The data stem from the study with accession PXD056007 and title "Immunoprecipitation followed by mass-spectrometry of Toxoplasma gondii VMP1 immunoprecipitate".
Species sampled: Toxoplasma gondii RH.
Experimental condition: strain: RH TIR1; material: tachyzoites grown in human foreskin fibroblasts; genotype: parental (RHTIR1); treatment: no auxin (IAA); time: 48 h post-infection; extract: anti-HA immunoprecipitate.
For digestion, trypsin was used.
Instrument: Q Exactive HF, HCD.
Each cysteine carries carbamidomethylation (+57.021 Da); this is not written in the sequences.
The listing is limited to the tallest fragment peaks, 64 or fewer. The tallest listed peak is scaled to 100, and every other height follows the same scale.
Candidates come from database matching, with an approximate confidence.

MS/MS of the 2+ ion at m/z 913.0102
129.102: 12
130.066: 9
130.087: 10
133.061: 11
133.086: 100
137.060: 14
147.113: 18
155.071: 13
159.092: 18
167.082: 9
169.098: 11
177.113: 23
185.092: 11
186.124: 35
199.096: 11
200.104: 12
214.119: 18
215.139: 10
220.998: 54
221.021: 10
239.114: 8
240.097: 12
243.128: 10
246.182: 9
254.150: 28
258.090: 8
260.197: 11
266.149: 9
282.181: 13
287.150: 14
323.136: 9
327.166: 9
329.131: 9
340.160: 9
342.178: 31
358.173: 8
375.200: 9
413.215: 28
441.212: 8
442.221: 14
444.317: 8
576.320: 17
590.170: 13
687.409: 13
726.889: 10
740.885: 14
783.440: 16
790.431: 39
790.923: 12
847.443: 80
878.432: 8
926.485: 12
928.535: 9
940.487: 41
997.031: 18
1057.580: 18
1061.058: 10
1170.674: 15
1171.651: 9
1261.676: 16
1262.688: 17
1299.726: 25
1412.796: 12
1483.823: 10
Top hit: NVQALEIELQS[+27.9949]QLALK
Conf.: very likely
Modified residues: formylation on S11
Monoisotopic mass: 1823.9993 Da
Intensity explained: 25%
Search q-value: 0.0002
Protein's organism: Homo sapiens
Neutral mass: 1824.006 Da
Ion assignments: 147.113 -> y1; 260.197 -> y2; 444.317 -> y4; 687.409 -> y6; 928.535 -> y8; 1057.580 -> y9; 1170.674 -> y10; 1299.726 -> y11; 1412.796 -> y12; 1483.823 -> y13; 214.119 -> b2; 342.178 -> b3; 413.215 -> b4; 129.102 -> y1-H2O; 130.087 -> y1-NH3; 186.124 -> a2